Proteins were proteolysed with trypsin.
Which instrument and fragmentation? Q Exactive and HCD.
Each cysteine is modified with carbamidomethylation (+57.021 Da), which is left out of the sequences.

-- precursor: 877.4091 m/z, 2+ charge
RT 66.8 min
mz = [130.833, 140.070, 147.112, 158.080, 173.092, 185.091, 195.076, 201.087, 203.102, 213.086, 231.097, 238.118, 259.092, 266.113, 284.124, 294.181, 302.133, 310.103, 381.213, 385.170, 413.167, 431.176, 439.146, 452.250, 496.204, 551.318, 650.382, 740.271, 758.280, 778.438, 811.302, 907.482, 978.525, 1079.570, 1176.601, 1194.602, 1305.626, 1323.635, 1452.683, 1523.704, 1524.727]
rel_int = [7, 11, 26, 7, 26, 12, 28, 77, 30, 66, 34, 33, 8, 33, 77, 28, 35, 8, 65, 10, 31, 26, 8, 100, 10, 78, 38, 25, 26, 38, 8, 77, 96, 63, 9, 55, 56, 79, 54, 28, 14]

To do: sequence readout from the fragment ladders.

Precursor (2+) at m/z 877.4091: neutral mass 1752.804 Da.

Stepping through the y ions from the C-terminus, beginning from water plus a proton (19.018):
y1 147.112: +128.094 = K
y2 294.181: +147.069 = F
y3 381.213: +87.032 = S
y4 452.250: +71.037 = A
y5 551.318: +99.068 = V
y6 650.382: +99.064 = V
y7 778.438: +128.056 = Q
y8 907.482: +129.044 = E
y9 978.525: +71.043 = A
y10 1079.570: +101.045 = T
y11 1194.602: +115.032 = D
y12 1323.635: +129.033 = maybe E
y13 1452.683: +129.048 = E
y14 1523.704: +71.021 = A
Intact peptide (MH+) less the final y ion: 230.11 = a gap that may be E + T, or M + V (this step gives no order)

b fragments, read from the N-terminus, starting with one proton (1.007):
b2 231.097: +230.090 = a gap that may be E + T, or M + V (this step gives no order)
b3 302.133: +71.036 = A
b4 431.176: +129.043 = E

Putting the steps together: <230.090>AE<129.033>DTAEQVVASFK. This is not a full sequence.

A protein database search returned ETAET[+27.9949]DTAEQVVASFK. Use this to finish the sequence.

230.090: ET, 230.090 by calculation
129.033: T[+27.9949], 129.043 by calculation
The whole peptide comes to 1752.805 Da, against 1752.804 measured.

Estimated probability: 0.90
Fragment annotation: y1 147.11 | internal-TA 173.09 | internal-AE 201.09 | a2 203.10 | b2-H2O 213.09 | b2 231.10 | internal-ET[+27.9949] 259.09 | b3-H2O 284.12 | y2 294.18 | b3 302.13 | y3 381.21 | b4-H2O 413.17 | b4 431.18 | y4 452.25 | y5 551.32 | y6 650.38 | b7-H2O 758.28 | y7 778.44 | y8 907.48 | y9 978.53 | y10 1079.57 | y11-H2O 1176.60 | y11 1194.60 | y12-H2O 1305.63 | y12 1323.64 | y13 1452.68 | y14 1523.70